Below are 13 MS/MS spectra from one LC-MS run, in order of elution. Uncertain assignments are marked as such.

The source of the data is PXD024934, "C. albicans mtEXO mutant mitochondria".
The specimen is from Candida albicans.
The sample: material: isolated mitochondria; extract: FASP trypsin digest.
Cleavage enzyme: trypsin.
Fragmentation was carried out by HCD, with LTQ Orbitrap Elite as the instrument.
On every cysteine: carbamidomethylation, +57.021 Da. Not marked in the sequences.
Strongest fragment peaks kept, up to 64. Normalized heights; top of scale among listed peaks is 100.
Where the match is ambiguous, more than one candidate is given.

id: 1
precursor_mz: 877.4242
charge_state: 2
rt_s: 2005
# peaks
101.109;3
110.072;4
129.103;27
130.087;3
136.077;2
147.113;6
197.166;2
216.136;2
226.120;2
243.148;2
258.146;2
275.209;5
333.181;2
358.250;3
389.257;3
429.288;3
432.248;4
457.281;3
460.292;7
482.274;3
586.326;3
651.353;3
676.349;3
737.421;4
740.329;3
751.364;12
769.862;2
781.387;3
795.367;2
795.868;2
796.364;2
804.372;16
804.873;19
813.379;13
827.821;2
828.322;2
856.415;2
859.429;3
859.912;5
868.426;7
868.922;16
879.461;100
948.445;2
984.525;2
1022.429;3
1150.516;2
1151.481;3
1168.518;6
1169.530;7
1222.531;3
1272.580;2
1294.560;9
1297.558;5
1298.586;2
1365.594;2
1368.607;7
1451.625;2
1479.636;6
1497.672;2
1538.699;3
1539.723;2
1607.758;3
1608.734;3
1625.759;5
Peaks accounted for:
ion	m/z
a1	101.109
y1-H2O	129.103
y1-NH3	130.087
Imm-Y	136.077
y1	147.113
b2	216.136
internal NK	243.148
internal SGL	258.146
y2	275.209
y3	389.257
b5	457.281
y4	460.292
b6	586.326
b14++	740.329
y14++	769.862
b15-H2O++	795.367
b15-NH3++	795.868
b15-NH3++ iso1	796.364
b15++	804.372
y15-NH3++	804.873
y15++	813.379
precursor-H2O++	868.426
precursor-NH3++	868.922
y8	948.445
y10-H2O	1150.516
y10-NH3	1151.481
y10	1168.518
y10 iso1	1169.530
b12	1294.560
y11	1297.558
b13	1365.594
y12	1368.607
b14	1479.636
y14	1538.699
b15	1607.758
y15-NH3	1608.734
y15	1625.759
Hits:
  KSGLAEGYSYTDANKK, carrying a sodium ion in place of a proton (+21.982 Da) at an undetermined site (probable, 90%)
Observed mass: 1752.834 Da

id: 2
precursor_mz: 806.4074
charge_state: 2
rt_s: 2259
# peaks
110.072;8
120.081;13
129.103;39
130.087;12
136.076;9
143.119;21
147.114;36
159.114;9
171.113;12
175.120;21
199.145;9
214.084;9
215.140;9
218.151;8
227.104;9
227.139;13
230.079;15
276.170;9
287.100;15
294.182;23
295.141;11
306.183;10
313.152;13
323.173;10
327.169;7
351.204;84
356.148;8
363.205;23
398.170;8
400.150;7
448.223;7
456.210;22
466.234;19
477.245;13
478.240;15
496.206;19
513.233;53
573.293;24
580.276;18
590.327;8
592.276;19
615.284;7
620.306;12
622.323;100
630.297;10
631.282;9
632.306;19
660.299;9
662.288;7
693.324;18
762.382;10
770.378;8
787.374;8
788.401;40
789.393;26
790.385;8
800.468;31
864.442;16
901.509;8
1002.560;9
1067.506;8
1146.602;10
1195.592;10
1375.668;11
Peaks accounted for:
ion	m/z
y1	175.120
b3-H2O	214.084
y4	477.245
y5-NH3	573.293
y5	590.327
y7	800.468
y8	901.509
y9	1002.560
y11	1146.602
Hits:
  SSGSGSGSTTPIISQSR as its M+3 isotope (probable, 90%)
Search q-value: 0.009
Observed mass: 1610.800 Da (M+3 peak)

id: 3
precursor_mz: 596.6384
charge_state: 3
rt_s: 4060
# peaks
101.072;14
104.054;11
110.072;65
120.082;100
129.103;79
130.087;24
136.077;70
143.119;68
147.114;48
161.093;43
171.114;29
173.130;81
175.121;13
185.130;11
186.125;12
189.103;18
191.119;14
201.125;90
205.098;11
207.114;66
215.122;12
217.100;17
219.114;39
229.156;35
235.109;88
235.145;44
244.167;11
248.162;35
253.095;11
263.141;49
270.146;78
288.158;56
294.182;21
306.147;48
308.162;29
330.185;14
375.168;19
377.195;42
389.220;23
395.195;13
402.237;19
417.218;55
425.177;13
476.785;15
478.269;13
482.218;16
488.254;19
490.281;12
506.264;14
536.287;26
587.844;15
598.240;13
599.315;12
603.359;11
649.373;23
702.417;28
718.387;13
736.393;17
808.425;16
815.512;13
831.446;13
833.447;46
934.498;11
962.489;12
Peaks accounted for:
ion	m/z
Imm-Q	101.072
Imm-H	110.072
Imm-F	120.082
y1-H2O	129.103
y1-NH3	130.087
a2	143.119
y1	147.114
b2	171.114
y2	294.182
internal ATHD	425.177
y4	536.287
y5	649.373
y8	934.498
Hits:
  AVATHDASTN[Deamidated]GLINQFK (favoured, 75%)
Observed mass: 1786.893 Da

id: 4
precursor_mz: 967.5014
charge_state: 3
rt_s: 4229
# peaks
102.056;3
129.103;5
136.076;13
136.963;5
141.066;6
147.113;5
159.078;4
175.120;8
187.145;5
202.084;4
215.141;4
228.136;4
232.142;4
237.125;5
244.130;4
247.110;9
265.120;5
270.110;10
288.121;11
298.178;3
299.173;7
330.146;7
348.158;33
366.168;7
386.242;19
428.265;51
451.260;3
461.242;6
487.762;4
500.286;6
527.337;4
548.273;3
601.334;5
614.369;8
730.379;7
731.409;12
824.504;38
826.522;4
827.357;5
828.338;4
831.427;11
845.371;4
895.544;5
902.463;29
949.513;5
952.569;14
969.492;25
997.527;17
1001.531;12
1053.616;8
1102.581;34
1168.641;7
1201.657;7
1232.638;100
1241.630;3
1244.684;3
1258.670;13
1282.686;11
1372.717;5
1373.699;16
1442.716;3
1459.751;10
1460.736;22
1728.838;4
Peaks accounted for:
ion	m/z
Imm-E	102.056
y1	175.120
y2	232.142
internal GTE-H2O	270.110
internal GTE	288.121
internal PIS	298.178
y6-NH3++	299.173
y4	428.265
y5	527.337
y6	614.369
y8	824.504
y9	895.544
y10	952.569
y11	1053.616
y12	1168.641
y13	1282.686
Hits:
  AIAM[Oxidation]DGTEGLVRGTEVNDTGAPISVPVGR as its M+2 isotope (probable, 90%)
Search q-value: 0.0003
Observed mass: 2899.482 Da (M+2 peak)

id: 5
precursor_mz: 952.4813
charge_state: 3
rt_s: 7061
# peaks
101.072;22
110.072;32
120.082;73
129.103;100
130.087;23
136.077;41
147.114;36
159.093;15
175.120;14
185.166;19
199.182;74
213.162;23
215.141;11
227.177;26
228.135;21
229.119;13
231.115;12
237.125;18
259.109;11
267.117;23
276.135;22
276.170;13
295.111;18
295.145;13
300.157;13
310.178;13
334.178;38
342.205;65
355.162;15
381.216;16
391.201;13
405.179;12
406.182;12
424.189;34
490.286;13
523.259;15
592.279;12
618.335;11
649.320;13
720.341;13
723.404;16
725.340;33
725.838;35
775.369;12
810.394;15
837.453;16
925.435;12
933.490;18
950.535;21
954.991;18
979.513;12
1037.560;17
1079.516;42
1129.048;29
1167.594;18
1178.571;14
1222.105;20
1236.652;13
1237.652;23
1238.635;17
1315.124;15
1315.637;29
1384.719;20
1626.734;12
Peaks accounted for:
ion	m/z
Imm-Q	101.072
Imm-H	110.072
y1-H2O	129.103
y1-NH3	130.087
Imm-Y	136.077
y1	147.114
a2	199.182
b2	227.177
internal LDA	300.157
y2	310.178
b3	342.205
y3	381.216
y6	723.404
b13++	725.340
b13++ iso1	725.838
b15++	810.394
y8	979.513
y19++	1079.516
y20++	1129.048
y21++	1178.571
y22++	1222.105
y11	1236.652
y24++	1315.124
Hits:
  LLDASVVGQEHYDVATGVQQTLQAYK and a sodium ion in place of a proton (+21.982 Da), position not fixed by the fragments (probable, 90%)
Observed mass: 2854.422 Da

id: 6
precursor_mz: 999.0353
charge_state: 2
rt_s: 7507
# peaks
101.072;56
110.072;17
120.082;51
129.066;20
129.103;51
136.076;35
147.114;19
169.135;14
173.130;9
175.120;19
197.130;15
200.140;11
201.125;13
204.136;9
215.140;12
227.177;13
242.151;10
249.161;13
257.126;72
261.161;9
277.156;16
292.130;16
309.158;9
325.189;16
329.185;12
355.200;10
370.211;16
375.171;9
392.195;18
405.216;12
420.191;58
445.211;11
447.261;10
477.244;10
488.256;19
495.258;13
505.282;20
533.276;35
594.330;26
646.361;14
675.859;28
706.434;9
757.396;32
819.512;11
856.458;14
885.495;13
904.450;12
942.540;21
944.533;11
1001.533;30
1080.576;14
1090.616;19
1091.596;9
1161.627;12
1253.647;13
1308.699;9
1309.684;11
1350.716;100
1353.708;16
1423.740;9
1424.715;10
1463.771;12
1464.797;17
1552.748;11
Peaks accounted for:
ion	m/z
a2	101.072
Imm-F	120.082
b2	129.066
y1-H2O	129.103
Imm-Y	136.076
y1	147.114
y2	204.136
internal IL	227.177
internal YI-CO	249.161
b3	257.126
internal YI	277.156
internal QY	292.130
internal PPN	309.158
a4	392.195
internal QYI	405.216
b4	420.191
y5	447.261
internal PPNSV	495.258
a5	505.282
b5	533.276
y6	594.330
b6	646.361
y13++	675.859
y7	757.396
y8	856.458
y12	1253.647
y13	1350.716
Hits:
  GAQYILPPNSVVYFGSVGK as its M+1 isotope (secure, 99%)
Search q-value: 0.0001
Observed mass: 1996.056 Da (M+1 peak)

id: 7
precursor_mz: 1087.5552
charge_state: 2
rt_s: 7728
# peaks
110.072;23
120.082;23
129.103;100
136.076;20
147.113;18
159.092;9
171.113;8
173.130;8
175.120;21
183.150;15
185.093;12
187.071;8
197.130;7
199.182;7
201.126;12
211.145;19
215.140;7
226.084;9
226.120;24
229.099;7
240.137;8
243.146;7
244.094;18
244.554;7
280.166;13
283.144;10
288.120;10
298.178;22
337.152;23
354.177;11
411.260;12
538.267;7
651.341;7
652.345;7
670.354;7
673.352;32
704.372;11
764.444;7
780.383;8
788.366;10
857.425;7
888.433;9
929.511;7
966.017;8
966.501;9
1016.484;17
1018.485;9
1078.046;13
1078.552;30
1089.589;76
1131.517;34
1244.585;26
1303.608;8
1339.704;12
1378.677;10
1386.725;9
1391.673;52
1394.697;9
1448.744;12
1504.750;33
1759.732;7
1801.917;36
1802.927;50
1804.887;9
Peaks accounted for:
ion	m/z
Imm-F	120.082
y1	175.120
b2-H2O	226.084
b2	244.094
internal PSI-H2O	280.166
internal PSI	298.178
b3-H2O	354.177
internal PSII	411.260
b5-H2O	538.267
b6-H2O	651.341
b6-H2O iso1	652.345
y6	673.352
y7	788.366
b8	929.511
y9	1016.484
precursor-H2O++	1078.046
precursor-NH3++	1078.552
y10	1131.517
y11	1244.585
y12	1391.673
y13	1504.750
y16	1801.917
y16 iso1	1802.927
Hits:
  ENKPSIIFIDEVDALCGPR as its M+1 isotope (secure, 99%)
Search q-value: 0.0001
Observed mass: 2173.096 Da (M+1 peak)

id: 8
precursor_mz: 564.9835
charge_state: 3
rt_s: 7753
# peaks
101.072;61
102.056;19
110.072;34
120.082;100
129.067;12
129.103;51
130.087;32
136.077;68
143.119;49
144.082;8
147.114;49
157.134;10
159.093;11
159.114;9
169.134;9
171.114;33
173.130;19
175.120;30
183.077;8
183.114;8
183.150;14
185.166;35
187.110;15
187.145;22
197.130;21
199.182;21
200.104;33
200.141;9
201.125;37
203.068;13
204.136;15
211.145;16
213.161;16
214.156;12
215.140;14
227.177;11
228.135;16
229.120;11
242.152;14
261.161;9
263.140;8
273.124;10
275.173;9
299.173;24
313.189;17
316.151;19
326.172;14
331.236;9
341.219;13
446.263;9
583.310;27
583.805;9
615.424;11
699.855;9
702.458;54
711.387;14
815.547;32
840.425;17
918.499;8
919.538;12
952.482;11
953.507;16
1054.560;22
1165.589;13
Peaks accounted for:
ion	m/z
Imm-Q	101.072
Imm-E	102.056
Imm-H	110.072
y1-H2O	129.103
y1-NH3	130.087
a2	143.119
y1	147.114
b2	171.114
b3	299.173
internal AQL	313.189
y3	331.236
internal QLV	341.219
y4	446.263
y6	711.387
y7	840.425
y8	953.507
y9	1054.560
y10-NH3	1165.589
Hits:
  VAQLVQTLEQHDALK (secure, 99%)
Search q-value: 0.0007
Observed mass: 1691.929 Da

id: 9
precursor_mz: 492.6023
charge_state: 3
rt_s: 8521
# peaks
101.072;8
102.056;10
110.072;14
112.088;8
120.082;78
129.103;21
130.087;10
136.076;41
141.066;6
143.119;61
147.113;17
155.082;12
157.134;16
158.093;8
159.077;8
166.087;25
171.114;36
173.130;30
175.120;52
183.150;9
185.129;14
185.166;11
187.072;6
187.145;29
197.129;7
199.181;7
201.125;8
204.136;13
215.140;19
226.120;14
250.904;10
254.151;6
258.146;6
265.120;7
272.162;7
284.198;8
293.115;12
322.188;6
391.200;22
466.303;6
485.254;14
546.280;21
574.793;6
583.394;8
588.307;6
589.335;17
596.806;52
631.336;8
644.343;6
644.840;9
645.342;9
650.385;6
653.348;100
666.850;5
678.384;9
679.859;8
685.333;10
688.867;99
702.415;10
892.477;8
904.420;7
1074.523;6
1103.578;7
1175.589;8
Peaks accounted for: none
Hits: no confident match
Observed mass: 1474.785 Da

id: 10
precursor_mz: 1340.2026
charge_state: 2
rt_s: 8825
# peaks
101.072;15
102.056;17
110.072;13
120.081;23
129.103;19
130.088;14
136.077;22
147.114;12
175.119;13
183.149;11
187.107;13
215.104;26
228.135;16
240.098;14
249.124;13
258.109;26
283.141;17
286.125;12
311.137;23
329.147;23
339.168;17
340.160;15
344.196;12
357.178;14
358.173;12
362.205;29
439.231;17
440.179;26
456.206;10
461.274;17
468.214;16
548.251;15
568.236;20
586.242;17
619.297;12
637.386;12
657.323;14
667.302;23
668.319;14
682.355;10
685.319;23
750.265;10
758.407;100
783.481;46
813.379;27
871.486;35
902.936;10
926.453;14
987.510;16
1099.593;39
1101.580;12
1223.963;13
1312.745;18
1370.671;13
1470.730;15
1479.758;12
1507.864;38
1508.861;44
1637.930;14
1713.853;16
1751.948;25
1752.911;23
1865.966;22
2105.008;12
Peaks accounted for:
ion	m/z
Imm-Q	101.072
a1	102.056
y1-H2O	129.103
y1-NH3	130.088
y1	147.114
internal QV	228.135
b3-H2O	240.098
b3	258.109
b4-H2O	311.137
b4	329.147
internal EQV-H2O	339.168
y3-H2O	344.196
internal EQV	357.178
y3	362.205
b5-H2O	440.179
y4	461.274
b6-H2O	568.236
b6	586.242
a7	657.323
b7-H2O	667.302
b7	685.319
y7	758.407
b8	813.379
y8	871.486
b9	926.453
y10	1099.593
b14	1479.758
y14	1507.864
y14 iso1	1508.861
y16	1751.948
Hits:
  EAGAEQVQIDEPVLVLDLPEAVQSK as its M+2 isotope (secure, 98%)
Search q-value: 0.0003
Observed mass: 2678.391 Da (M+2 peak)

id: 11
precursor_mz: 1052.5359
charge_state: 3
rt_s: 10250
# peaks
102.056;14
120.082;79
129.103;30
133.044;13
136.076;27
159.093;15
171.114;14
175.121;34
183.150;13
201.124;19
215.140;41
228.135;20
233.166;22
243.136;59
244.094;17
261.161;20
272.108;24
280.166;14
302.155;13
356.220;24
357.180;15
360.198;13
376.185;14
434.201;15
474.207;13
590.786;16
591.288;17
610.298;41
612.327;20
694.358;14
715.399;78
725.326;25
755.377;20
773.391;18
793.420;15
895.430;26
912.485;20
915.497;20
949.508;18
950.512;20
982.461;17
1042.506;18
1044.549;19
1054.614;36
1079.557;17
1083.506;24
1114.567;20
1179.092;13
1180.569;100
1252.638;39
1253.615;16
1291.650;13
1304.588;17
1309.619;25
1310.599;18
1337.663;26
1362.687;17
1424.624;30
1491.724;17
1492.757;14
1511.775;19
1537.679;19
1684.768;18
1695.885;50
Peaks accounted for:
ion	m/z
Imm-E	102.056
Imm-F	120.082
Imm-C(cam)	133.044
Imm-Y	136.076
y1	175.121
y3	360.198
internal IACE	474.207
y11++	590.786
y11++ iso1	591.288
y5	610.298
y6	725.326
b7-H2O	755.377
b7	773.391
y8	895.430
y9	982.461
y10	1083.506
y11	1180.569
y12	1309.619
y13	1424.624
y15	1684.768
Hits:
  VSIACELVTSPSILFLDEPTSGLDSYNAR as its M+1 isotope (probable, 90%)
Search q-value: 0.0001
Observed mass: 3154.586 Da (M+1 peak)

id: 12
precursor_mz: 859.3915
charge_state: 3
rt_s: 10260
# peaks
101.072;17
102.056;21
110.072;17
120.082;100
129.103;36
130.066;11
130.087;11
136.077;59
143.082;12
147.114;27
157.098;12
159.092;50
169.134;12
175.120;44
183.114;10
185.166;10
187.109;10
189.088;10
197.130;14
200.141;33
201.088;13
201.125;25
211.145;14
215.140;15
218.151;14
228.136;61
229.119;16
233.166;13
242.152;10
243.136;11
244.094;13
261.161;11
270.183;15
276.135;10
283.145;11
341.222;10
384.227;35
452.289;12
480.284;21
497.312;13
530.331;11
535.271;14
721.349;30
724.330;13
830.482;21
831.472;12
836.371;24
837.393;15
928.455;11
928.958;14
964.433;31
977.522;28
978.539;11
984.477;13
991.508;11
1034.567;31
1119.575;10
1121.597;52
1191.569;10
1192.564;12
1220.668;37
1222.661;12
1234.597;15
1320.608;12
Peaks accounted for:
ion	m/z
Imm-Q	101.072
Imm-E	102.056
Imm-F	120.082
Imm-Y	136.077
Imm-W	159.092
y1	175.120
b2	189.088
y4	535.271
y5	721.349
y6	836.371
y7	964.433
y9	1191.569
y9 iso1	1192.564
y10	1320.608
Hits:
  TSEAEYFQWLENIQDWCISR as its M+1 isotope (favoured, 65%)
  TSEAEYFQ[Deamidated]WLENIQDWCISR (outside chance, 25%)
The 1 Da shift has two readings: isotope or deamidation.
Observed mass: 2575.153 Da (M+1 peak)

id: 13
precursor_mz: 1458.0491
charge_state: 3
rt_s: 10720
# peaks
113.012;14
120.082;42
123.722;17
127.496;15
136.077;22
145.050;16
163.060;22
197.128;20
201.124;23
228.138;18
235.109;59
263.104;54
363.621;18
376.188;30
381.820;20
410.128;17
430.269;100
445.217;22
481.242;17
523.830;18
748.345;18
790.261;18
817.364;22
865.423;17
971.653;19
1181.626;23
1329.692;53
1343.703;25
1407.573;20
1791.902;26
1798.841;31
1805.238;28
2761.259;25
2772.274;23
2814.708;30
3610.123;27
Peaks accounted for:
ion	m/z
Imm-F	120.082
Imm-Y	136.077
internal PV	197.128
internal LS	201.124
a2	235.109
b2	263.104
b3	376.188
y4	430.269
b4-H2O	445.217
y22++	1181.626
y13	1329.692
Hits:
  DFLSADEGAEYDQVIEIDLNTLEPHIN[Deamidated]GPFTPDLATPVSK (uncertain, 60%)
Observed mass: 4371.125 Da